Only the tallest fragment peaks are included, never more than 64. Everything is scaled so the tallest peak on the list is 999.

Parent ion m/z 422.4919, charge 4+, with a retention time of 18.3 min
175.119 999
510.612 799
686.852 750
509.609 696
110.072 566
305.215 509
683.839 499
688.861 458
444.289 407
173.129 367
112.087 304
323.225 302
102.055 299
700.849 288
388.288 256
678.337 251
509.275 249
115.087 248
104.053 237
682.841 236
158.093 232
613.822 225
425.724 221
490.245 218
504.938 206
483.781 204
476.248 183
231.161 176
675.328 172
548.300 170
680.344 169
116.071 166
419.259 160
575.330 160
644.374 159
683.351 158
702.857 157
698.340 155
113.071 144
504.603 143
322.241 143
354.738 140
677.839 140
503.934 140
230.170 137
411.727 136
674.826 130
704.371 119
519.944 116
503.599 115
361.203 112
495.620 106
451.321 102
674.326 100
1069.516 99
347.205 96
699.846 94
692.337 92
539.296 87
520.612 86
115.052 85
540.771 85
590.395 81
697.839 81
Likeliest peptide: (+304.21)-RMEEETK(+304.21)R
How sure: probable
Also possible: nothing close
PTMs: a TMTpro tag on the N-terminus and a TMTpro tag on K7
Molecular formula: C58[13C]14H125N17[15N]4O22S
Share of listed intensity explained: 32%
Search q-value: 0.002
Source protein: Phosphatidylinositol transfer protein alpha isoform (PITPNA, Q00169)
Order not shown by the fragments: none
What each peak is: E immonium at 102.06, M immonium at 104.05, R-NH3 immonium at 112.09, y1-NH3 at 158.09, y1 at 175.12, b1^2+ at 231.16, cleaved tag at 305.22, y3^2+ at 354.74, b3^2+ at 361.20, y4^2+ at 419.26, b4^2+ at 425.72, y5^2+ at 483.78, b5^2+ at 490.25, y6-H2O^2+ at 539.30, b6^2+ at 540.77, y6^2+ at 548.30, b2-NH3 at 575.33, y2-NH3 at 590.40, y7^2+ at 613.82, b3-NH3 at 704.37

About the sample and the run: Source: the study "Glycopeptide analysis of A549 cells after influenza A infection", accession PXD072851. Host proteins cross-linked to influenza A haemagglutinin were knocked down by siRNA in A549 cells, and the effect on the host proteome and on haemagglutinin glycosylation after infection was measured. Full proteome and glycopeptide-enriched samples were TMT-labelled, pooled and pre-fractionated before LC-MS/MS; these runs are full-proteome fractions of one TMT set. Sample details: organism: Homo sapiens; influenza A virus; strain: A549; material: cells; fraction: F14. The protein sample was treated with trypsin for digestion. Fragmentation was done with HCD.